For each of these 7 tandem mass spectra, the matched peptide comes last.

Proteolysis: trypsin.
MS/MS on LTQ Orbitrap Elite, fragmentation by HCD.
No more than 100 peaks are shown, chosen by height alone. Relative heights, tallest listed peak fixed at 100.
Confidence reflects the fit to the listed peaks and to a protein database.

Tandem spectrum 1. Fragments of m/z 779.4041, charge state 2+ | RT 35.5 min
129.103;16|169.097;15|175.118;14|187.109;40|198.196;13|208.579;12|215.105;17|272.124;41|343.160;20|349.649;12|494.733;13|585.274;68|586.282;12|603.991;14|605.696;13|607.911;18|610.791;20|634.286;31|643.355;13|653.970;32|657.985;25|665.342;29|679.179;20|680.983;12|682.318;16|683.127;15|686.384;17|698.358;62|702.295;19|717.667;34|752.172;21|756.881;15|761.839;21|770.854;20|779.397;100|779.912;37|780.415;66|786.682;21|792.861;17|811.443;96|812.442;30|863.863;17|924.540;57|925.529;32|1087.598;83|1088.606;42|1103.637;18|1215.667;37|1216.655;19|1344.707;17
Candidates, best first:
#1 DVGAQYIIIGHSER (confidence 99%)
Chemical formula: C68H108N20O22 | Theoretical neutral mass: 1556.7947 Da
Peak labels:
y1: 175.118
a2: 187.109
b2: 215.105
b3: 272.124
b4: 343.160
y5: 585.274
y5 isotope: 586.282
b6: 634.286
y6: 698.358
y7: 811.443
y7 isotope: 812.442
y8: 924.540
y9: 1087.598
y9 isotope: 1088.606
y10: 1215.667

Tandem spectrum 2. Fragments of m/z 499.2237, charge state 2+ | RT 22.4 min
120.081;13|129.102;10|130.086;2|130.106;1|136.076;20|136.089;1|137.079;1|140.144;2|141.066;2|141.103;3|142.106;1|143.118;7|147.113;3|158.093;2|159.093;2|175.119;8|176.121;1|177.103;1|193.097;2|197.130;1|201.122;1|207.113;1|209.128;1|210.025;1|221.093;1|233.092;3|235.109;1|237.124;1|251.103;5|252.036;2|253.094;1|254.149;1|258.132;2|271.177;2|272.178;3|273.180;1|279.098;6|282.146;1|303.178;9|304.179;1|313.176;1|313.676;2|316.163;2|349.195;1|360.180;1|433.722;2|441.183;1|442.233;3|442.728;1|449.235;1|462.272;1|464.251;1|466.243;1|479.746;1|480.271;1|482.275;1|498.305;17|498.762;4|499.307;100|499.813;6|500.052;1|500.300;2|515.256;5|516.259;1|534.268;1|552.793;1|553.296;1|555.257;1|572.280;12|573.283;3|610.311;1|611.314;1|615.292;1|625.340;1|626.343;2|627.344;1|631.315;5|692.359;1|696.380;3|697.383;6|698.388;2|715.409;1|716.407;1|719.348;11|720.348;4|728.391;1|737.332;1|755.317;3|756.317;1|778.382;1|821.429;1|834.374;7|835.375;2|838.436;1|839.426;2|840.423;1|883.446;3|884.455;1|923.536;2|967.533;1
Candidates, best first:
#1 YDFGPDQR (confidence 99%)
Chemical formula: C44H60N12O15 | Theoretical neutral mass: 996.4301 Da
Peak labels:
F immonium: 120.081
Y immonium: 136.076
Y immonium isotope: 137.079
y1-NH3: 158.093
y1: 175.119
y1 isotope: 176.121
a2: 251.103
y4²⁺: 258.132
b2: 279.098
y2: 303.178
y2 isotope: 304.179
y6²⁺: 360.180
y4: 515.256
y4 isotope: 516.259
y5-NH3: 555.257
y5: 572.280
y5 isotope: 573.283
y6: 719.348
y6 isotope: 720.348
y7: 834.374
y7 isotope: 835.375

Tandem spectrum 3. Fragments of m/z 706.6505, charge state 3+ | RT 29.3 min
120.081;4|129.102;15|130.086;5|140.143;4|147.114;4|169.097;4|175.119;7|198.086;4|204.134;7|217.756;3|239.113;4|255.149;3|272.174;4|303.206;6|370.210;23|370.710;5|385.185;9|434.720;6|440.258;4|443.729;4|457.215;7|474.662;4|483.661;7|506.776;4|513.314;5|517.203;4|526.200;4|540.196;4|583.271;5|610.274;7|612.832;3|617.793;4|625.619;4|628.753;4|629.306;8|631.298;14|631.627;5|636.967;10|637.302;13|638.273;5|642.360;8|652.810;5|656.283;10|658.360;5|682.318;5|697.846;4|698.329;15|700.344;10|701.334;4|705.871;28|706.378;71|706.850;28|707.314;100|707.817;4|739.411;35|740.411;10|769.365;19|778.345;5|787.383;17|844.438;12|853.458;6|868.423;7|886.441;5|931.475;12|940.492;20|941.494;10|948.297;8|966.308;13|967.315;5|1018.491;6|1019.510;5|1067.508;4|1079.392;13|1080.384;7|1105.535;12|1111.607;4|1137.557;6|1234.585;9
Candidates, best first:
#1 EC[Carbamidomethyl]SHYC[Carbamidomethyl]ELVSNPEQLPR (confidence 99%)
Chemical formula: C88H136N26O31S2 | Theoretical neutral mass: 2116.9306 Da
Peak labels:
y1: 175.119
y2-NH3: 255.149
y2: 272.174
y6²⁺: 370.210
y6²⁺ isotope: 370.710
b7-H2O²⁺: 474.662
b7²⁺: 483.661
y4: 513.314
b8²⁺: 540.196
y5: 642.360
y6: 739.411
y6 isotope: 740.411
y7: 853.458
y8: 940.492
y8 isotope: 941.494
b7-H2O: 948.297
b7: 966.308
b7 isotope: 967.315
b8: 1079.392

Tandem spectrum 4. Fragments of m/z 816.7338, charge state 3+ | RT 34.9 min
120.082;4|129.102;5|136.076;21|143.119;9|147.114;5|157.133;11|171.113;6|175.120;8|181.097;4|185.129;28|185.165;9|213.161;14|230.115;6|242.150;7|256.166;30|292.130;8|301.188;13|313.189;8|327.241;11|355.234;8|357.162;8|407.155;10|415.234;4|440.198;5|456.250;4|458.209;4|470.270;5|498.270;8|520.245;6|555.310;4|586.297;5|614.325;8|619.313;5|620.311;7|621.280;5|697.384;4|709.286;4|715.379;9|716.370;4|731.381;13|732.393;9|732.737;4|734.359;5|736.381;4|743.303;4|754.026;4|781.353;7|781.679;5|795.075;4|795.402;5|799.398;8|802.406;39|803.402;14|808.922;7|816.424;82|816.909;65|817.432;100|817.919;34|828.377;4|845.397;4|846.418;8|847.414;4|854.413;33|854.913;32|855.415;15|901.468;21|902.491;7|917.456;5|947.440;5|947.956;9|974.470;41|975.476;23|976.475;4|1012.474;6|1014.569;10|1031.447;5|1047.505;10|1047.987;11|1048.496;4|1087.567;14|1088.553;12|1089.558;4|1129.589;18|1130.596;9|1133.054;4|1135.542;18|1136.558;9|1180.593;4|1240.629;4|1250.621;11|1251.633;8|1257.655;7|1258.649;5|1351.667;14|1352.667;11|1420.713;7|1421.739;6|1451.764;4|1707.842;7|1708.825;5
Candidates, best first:
#1 IAAVAEGEPC[Carbamidomethyl]VTYIGADGAGHYVK (confidence 99%)
Chemical formula: C108H166N28O35S | Theoretical neutral mass: 2447.1791 Da
Peak labels:
y1-H2O: 129.102
Y immonium: 136.076
y1: 147.114
a2: 157.133
b2: 185.129
internal-AAV: 242.150
b3: 256.166
internal-AAVA: 313.189
a4: 327.241
b4: 355.234
internal-PC[Carbamidomethyl]V: 357.162
internal-PC[Carbamidomethyl]VT: 458.209
b6: 555.310
y5-NH3: 586.297
y7: 731.381
internal-PC[Carbamidomethyl]VTYI: 734.359
y16-H2O²⁺: 845.397
y8: 846.418
y8 isotope: 847.414
y16²⁺: 854.413
y16²⁺ isotope: 854.913
y16²⁺ 2nd isotope: 855.415
y9: 917.456
y18²⁺: 947.440
y10: 974.470
y10 isotope: 975.476
y10 2nd isotope: 976.475
y20²⁺: 1047.505
y11: 1087.567
b12-H2O: 1180.593
y12: 1250.621
y12 isotope: 1251.633
y13: 1351.667
y13 isotope: 1352.667
y16: 1707.842

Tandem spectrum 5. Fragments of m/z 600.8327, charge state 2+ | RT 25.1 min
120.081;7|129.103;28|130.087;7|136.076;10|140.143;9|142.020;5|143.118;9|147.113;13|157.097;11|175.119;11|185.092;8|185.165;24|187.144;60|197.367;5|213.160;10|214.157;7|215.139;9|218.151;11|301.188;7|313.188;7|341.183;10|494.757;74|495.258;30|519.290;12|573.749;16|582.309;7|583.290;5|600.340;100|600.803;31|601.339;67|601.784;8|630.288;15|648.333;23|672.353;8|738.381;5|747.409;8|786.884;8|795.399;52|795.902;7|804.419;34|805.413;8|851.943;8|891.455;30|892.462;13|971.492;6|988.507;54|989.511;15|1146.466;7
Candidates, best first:
#1 VLPSGVESSVAR (confidence 99%)
Chemical formula: C51H89N15O18 | Theoretical neutral mass: 1199.6510 Da
Peak labels:
internal-GV-CO: 129.103
internal-GV: 157.097
y1: 175.119
internal-PS: 185.092
a2: 185.165
b2: 213.160
internal-PSGV: 341.183
y10²⁺: 494.757
y10²⁺ isotope: 495.258
y5: 519.290
y6: 648.333
y8: 804.419
y9: 891.455
y9 isotope: 892.462
y10: 988.507
y10 isotope: 989.511

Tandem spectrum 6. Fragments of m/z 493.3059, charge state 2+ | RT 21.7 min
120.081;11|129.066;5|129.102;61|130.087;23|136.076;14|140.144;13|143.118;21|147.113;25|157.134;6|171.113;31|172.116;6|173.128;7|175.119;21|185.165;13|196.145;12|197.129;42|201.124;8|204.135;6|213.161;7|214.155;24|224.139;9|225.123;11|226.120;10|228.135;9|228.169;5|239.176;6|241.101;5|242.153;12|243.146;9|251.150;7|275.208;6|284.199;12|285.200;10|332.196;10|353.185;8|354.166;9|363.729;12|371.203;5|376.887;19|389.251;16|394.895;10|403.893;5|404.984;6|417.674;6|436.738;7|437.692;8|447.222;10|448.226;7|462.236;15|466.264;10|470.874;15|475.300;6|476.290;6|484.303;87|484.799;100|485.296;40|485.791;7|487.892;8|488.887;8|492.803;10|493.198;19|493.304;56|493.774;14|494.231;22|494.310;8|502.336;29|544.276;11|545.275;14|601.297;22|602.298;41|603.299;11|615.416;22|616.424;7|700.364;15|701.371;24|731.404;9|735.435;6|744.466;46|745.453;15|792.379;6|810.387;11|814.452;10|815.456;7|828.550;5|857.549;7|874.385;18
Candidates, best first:
#1 QIELLNKK (confidence 99%)
Chemical formula: C44H80N12O13 | Theoretical neutral mass: 984.5968 Da
Peak labels:
y1-H2O: 129.102
y1-NH3: 130.087
y1: 147.113
a2: 214.155
b2-H2O: 224.139
b2-NH3: 225.123
b2: 242.153
y2: 275.208
b3-H2O: 353.185
b3-NH3: 354.166
y6-H2O²⁺: 363.729
y3: 389.251
b4-H2O: 466.264
p-H2O²⁺: 484.303
p-NH3²⁺: 484.799
p-NH3²⁺ isotope: 485.296
p²⁺: 493.304
y4: 502.336
y5: 615.416
y5 isotope: 616.424
y6: 744.466
y7: 857.549

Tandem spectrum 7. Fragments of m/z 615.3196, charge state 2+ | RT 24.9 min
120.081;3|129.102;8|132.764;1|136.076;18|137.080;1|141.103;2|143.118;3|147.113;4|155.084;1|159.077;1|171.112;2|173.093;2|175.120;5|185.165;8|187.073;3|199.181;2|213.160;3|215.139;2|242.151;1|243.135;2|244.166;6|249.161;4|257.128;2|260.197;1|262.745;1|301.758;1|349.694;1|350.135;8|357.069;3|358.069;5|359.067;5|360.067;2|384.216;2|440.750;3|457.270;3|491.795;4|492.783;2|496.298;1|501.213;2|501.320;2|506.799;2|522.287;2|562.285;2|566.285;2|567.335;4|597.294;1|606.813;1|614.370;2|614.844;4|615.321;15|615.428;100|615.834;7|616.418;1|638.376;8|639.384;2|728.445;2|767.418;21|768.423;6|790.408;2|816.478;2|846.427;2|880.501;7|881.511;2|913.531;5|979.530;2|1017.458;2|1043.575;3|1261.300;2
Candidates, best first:
#1 GEYIEAAAHLR (confidence 99%)
Chemical formula: C54H84N16O17 | Theoretical neutral mass: 1228.6200 Da
Peak labels:
Y immonium: 136.076
Y immonium isotope: 137.080
a2: 159.077
y1: 175.120
b2: 187.073
internal-IE-CO: 215.139
internal-IE: 243.135
b3: 350.135
y7²⁺: 384.216
y8²⁺: 440.750
y4: 496.298
y9²⁺: 522.287
y5: 567.335
p-NH3²⁺: 606.813
p²⁺: 615.321
y6: 638.376
y6 isotope: 639.384
y7: 767.418
y7 isotope: 768.423
y8: 880.501
y8 isotope: 881.511
y9: 1043.575